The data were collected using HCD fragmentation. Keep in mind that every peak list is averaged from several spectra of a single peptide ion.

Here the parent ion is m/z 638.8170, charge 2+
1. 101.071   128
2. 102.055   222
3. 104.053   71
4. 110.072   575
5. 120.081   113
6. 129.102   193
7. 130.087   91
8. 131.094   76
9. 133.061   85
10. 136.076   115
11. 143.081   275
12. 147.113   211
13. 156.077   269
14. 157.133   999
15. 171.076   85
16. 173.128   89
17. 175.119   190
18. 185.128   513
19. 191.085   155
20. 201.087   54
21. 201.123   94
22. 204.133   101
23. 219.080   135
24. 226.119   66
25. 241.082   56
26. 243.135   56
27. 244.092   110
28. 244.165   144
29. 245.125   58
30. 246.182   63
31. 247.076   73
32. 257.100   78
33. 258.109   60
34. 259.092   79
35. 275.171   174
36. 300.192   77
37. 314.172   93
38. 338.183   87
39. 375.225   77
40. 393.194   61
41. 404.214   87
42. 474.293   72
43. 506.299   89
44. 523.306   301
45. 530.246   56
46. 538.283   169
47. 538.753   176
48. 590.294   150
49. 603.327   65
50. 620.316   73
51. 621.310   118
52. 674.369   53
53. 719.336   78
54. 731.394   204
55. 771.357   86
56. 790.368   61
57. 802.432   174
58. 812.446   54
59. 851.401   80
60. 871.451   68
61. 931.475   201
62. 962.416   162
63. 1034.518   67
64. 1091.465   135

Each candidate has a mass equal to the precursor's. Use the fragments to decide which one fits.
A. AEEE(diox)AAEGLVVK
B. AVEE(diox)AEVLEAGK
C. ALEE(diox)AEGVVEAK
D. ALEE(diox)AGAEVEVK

The answer is D. Series b and y, matched ions: 3 for A, 4 for B, 5 for C and 10 for D.

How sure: firm
What each peak is:
- y1+, 147.113
- y2+, 246.182
- y3+, 375.225
- y4+, 474.293
- y5+, 603.327
- y6+, 674.369
- y7+, 731.394
- y8+, 802.432
- b2+, 185.128
- b3+, 314.172
- y1-H2O+, 129.102
- y1-NH3+, 130.087
- a2+, 157.133
- int GAE, 258.109
- imm. E, 102.055